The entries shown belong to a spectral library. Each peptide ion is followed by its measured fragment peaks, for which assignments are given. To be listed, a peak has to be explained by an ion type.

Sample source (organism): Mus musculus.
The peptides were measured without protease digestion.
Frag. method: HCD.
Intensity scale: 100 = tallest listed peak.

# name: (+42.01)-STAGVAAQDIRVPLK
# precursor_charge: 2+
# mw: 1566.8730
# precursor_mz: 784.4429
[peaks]
129.103, 16 y1-H2O
130.050, 3 b1
130.087, 8 y1-NH3
145.097, 2 internal TA-CO
147.113, 16 y1
173.093, 3 internal TA
183.150, 5 internal PL-CO
211.145, 6 internal PL
213.087, 23 b2-H2O
228.135, 4 internal AGV
230.114, 6 internal TAG
231.098, 8 b2
244.093, 4 internal QD
260.197, 2 y2
274.140, 3 a3
284.125, 18 b3-H2O
299.172, 2 internal AGVA
302.135, 31 b3
315.130, 2 internal AQD
341.146, 9 b4-H2O
357.250, 29 y3
359.157, 100 b4
430.230, 4 a5
440.215, 3 b5-H2O
456.319, 7 y4
458.225, 34 b5
511.253, 3 b6-H2O
520.318, 5 y9 2+
529.263, 15 b6
555.836, 12 y10 2+
556.789, 3 b11 2+
600.301, 5 b7
605.370, 5 y11 2+
612.420, 10 y5
633.882, 9 y12 2+
669.400, 7 y13 2+
719.924, 6 y14 2+
725.505, 28 y6
775.440, 4 precursor-H2O 2+
840.532, 12 y7
968.591, 20 y8
1039.628, 27 y9
1093.638, 2 y10-NH3
1110.666, 47 y10
1112.572, 7 b11
1183.645, 5 a12
1209.734, 5 y11
1211.641, 14 b12
1266.756, 13 y12
1337.793, 2 y13
1421.777, 4 b14
Conf.: 0.99

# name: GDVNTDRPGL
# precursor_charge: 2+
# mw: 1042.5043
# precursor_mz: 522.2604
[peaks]
145.061, 13 a2
173.056, 14 b2
244.129, 10 a3
272.124, 13 b3
286.176, 20 y3
377.696, 12 y7-H2O 2+
427.230, 11 y8-H2O 2+
427.721, 12 y8-NH3 2+
442.277, 18 y4
557.305, 28 y5
658.352, 51 y6
754.384, 14 y7-H2O
755.366, 34 y7-NH3
758.343, 10 b7
772.395, 100 y7
871.464, 10 y8
Conf.: 0.99

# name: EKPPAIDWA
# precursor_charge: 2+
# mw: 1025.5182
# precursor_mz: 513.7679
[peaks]
159.092, 100 imm W
240.134, 37 b2-H2O
258.145, 3 b2
266.150, 11 internal PPA
276.134, 16 y2
282.181, 3 internal PAI
337.187, 3 b3-H2O
355.198, 2 b3
379.234, 12 internal PPAI
391.161, 1 y3
397.209, 6 internal PAID
494.261, 44 internal PPAID
505.277, 7 b5-H2O
523.288, 2 b5
618.361, 9 b6-H2O
619.345, 2 b6-NH3
636.372, 5 b6
672.336, 1 y6
680.341, 4 internal PPAIDW
733.388, 14 b7-H2O
751.401, 12 b7
769.388, 16 y7
919.468, 2 b8-H2O
Conf.: 0.99